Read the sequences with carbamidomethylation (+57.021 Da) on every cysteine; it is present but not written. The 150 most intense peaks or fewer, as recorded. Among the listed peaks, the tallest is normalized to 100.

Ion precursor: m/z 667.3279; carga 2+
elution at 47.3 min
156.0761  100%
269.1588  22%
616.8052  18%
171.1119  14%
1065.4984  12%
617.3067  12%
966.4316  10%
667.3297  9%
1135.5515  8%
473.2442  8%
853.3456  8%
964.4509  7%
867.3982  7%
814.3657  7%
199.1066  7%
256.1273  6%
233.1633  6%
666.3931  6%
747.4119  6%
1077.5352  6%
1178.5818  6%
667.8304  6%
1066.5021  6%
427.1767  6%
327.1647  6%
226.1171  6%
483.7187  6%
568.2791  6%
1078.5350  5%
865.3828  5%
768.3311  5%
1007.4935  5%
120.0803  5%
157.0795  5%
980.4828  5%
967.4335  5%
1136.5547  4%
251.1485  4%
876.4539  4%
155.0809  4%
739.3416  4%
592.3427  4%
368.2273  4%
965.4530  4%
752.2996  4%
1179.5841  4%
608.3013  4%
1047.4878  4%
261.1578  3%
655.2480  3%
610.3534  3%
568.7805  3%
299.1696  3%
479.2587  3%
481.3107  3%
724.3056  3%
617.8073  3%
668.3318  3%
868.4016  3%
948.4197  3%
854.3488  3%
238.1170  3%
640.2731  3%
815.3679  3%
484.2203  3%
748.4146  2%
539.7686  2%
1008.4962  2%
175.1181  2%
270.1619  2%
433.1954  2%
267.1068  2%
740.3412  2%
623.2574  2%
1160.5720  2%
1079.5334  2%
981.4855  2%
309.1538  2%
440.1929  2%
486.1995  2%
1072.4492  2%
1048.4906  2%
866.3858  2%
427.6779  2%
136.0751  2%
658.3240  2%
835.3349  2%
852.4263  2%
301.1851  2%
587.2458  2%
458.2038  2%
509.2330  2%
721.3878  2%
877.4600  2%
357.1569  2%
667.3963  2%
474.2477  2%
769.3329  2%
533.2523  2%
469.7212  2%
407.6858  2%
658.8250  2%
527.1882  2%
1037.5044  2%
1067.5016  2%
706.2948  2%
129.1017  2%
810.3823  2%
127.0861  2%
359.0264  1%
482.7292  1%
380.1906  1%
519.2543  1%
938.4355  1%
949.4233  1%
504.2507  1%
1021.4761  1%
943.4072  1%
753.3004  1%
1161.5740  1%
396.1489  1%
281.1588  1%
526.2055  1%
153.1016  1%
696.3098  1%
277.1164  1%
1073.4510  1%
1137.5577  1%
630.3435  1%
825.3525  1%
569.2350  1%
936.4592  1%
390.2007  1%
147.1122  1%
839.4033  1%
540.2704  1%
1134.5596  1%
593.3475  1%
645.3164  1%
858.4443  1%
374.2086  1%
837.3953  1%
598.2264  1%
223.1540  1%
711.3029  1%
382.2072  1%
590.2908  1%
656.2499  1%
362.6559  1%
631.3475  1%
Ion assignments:
| m/z | ion |
|---|---|
| 127.09 | PG-CO internal |
| 155.08 | PG internal |
| 156.08 | y1 |
| 157.08 | y1 M+1 |
| 171.11 | a2 |
| 199.11 | b2 |
| 226.12 | PGA internal |
| 238.12 | b3-H2O |
| 251.15 | y2-H2O |
| 256.13 | b3 |
| 267.11 | EH internal |
| 269.16 | y2 |
| 270.16 | y2 M+1 |
| 299.17 | a4 |
| 309.15 | b4-H2O |
| 327.16 | b4 |
| 357.16 | PGAM internal |
| 362.66 | b7++ |
| 368.23 | y3 |
| 374.21 | y6++ |
| 380.19 | HEL internal |
| 396.15 | EHE internal |
| 427.18 | b8++ |
| 427.68 | b8++ M+1 |
| 440.19 | b5-H2O |
| 458.20 | b5 |
| 479.26 | HELV internal |
| 481.31 | y4 |
| 483.72 | b9++ |
| 484.22 | b9++ M+1 |
| 486.20 | PGAME internal |
| 504.25 | y8++ |
| 509.23 | EHEL internal |
| 527.19 | MEHE internal |
| 533.25 | b10++ |
| 539.77 | y9++ |
| 540.27 | y9++ M+1 |
| 568.28 | y10++ |
| 568.78 | y10++ M+1 |
| 569.24 | b6-H2O |
| 587.25 | b6 |
| 592.34 | y5-H2O |
| 593.35 | y5-H2O M+1 |
| 610.35 | y5 |
| 616.81 | y11++ |
| 617.31 | y11++ M+1 |
| 617.81 | y11++ M+2 |
| 623.26 | PGAMEH internal |
| 658.32 | prec-H2O++ |
| 658.83 | prec-H2O++ M+1 |
| 667.33 | prec++ |
| 667.83 | prec++ M+1 |
| 668.33 | prec++ M+2 |
| 696.31 | a7 |
| 706.29 | b7-H2O |
| 724.31 | b7 |
| 747.41 | y6 |
| 748.41 | y6 M+1 |
| 825.35 | a8 |
| 835.33 | b8-H2O |
| 853.35 | b8 |
| 854.35 | b8 M+1 |
| 858.44 | y7-H2O |
| 876.45 | y7 |
| 877.46 | y7 M+1 |
| 938.44 | a9 |
| 948.42 | b9-H2O |
| 949.42 | b9-H2O M+1 |
| 966.43 | b9 |
| 967.43 | b9 M+1 |
| 1007.49 | y8 |
| 1008.50 | y8 M+1 |
| 1037.50 | a10 |
| 1047.49 | b10-H2O |
| 1048.49 | b10-H2O M+1 |
| 1065.50 | b10 |
| 1066.50 | b10 M+1 |
| 1067.50 | b10 M+2 |
| 1135.55 | y10 |
| 1136.55 | y10 M+1 |
| 1137.56 | y10 M+2 |
| 1160.57 | b11-H2O |
| 1161.57 | b11-H2O M+1 |
| 1178.58 | b11 |
| 1179.58 | b11 M+1 |
ID: TPGAMEHELVLH
Assignment confidence: 0.99
Modified residues: none; Molecular formula: C58H92N16O18S; Theoretical neutral mass: 1332.6496 Da; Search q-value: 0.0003; Order not shown by the fragments: none

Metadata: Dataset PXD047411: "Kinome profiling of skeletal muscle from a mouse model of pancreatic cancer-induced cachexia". The sample analysed here came from Mus musculus. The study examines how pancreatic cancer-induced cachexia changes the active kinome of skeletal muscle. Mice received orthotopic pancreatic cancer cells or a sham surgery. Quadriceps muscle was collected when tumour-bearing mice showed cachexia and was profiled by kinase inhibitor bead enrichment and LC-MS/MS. Conditions of this sample: strain: C57BL/6J; material: quadriceps muscle; extract: multiplexed kinase inhibitor bead enrichment. The enzyme used for digestion was trypsin. Spectra from Q Exactive HF, fragmentation method HCD.